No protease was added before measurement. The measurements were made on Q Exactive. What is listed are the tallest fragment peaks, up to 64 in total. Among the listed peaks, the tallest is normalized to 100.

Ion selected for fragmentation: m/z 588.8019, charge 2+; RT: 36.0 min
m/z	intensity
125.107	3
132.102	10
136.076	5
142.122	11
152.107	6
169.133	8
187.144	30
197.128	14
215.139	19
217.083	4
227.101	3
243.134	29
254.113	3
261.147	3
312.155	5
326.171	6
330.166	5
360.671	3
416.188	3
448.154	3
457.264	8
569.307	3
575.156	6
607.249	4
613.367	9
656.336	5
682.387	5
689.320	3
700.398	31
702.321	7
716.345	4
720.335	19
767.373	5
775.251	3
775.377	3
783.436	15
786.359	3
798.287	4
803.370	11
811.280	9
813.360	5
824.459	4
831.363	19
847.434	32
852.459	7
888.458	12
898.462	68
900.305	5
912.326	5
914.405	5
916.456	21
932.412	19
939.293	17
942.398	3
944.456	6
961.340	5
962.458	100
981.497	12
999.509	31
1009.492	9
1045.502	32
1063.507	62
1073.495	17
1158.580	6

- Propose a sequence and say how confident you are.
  {"LTDM[Oxidation]SRPVEL": "99%"}

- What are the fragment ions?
  y1 at 132.102, a2 at 187.144, b2-18 at 197.128, b2 at 215.139, int. TD at 217.083, y2-18 at 243.134, y2 at 261.147, b3-18 at 312.155, int. PVE at 326.171, b3 at 330.166, b6^2 at 360.671, y4 at 457.264, y5 at 613.367, b6-64 at 656.336, y6-18 at 682.387, y6 at 700.398, b6-18 at 702.321, b6 at 720.335, y7-64 at 783.436, y7 at 847.434, b8-64 at 852.459, a8 at 888.458, y8-64 at 898.462, b8 at 916.456, y8-18 at 944.456, y8 at 962.458, b9-64 at 981.497, y9-64 at 999.509, b9 at 1045.502, y9 at 1063.507

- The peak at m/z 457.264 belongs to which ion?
  The peak at m/z 457.264 is the ion y4, which here means the last 4 residues (PVEL), charge 1+.

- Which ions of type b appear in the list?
  b2, b3, b6, b8 and b9.

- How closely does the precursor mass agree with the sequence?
  m/z (calc) = 588.8001; error = +3.1 ppm.

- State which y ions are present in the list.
  y1, y2, y4, y5, y6, y7, y8 and y9.